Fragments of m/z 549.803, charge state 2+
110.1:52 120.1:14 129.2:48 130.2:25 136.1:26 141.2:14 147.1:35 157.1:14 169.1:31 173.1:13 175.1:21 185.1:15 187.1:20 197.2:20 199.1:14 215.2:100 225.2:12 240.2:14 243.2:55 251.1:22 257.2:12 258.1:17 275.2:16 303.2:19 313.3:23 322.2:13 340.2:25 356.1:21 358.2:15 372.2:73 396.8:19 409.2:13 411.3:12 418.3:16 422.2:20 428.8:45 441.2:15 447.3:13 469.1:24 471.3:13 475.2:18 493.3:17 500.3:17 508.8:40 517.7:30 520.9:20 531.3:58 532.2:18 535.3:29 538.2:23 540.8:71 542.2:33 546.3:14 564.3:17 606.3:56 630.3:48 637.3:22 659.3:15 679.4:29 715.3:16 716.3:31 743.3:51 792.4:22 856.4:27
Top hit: EILHALM[+15.9949]QK
Confidence: 99%
Mods: oxidation on M7 | Molecular formula: C48H83N13O14S | Calculated mass: 1097.5903 Da | Matched intensity: 48%
What each peak is: imm H at 110.1, y1-H2O at 129.2, y1 at 147.1, a2 at 215.2, b2-H2O at 225.2, b2 at 243.2, y2-H2O at 257.2, y2-NH3 at 258.1, y2 at 275.2, b3 at 356.1, y6++ at 372.2, y3 at 422.2, y7++ at 428.8, b4-H2O at 475.2, b4 at 493.3, y4 at 535.3, p-H2O++ at 540.8, b5-H2O at 546.3, b5 at 564.3, y5 at 606.3, b6-H2O at 659.3, y6 at 743.3, y7 at 856.4

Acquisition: The sample originates from Salmonella phage SPN3US. Sample conditions: material: cells; medium: M9CA medium with glucose. Digested with trypsin. Data acquired on Orbitrap Fusion Lumos. Fragment masses are of low resolution, good to about 0.5 m/z.